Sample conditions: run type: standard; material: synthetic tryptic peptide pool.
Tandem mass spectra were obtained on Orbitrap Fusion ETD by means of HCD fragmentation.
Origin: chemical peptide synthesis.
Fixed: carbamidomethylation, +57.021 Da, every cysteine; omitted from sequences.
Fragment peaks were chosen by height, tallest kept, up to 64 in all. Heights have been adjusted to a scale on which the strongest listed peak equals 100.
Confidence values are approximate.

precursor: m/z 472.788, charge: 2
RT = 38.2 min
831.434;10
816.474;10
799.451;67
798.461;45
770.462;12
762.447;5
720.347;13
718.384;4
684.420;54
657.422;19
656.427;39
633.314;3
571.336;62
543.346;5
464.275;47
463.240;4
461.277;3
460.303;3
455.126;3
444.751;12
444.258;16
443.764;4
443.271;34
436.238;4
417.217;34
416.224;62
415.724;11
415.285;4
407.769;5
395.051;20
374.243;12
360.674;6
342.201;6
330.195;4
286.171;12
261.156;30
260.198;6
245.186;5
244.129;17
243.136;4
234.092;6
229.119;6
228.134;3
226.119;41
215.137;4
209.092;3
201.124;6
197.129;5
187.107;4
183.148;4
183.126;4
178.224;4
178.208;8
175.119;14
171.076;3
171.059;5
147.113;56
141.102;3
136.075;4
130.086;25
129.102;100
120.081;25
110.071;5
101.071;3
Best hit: [+26.0157]-RFLQLNK (leaning, 80%)
Fragment assignments:
Q immonium: 101.071
F immonium: 120.081
y1-H2O+: 129.102
y1-NH3+: 130.086
y1+: 147.113
b1+: 183.126
internal-LN: 228.134
y4-NH3++: 243.136
y2-NH3+: 244.129
y2+: 261.156
b4++: 286.171
b2+: 330.195
y3+: 374.243
a3+: 415.285
b3+: 443.271
precursor-NH3++: 464.275
b4+: 571.336
a5+: 656.427
b5+: 684.420
y6+: 762.447
b6+: 798.461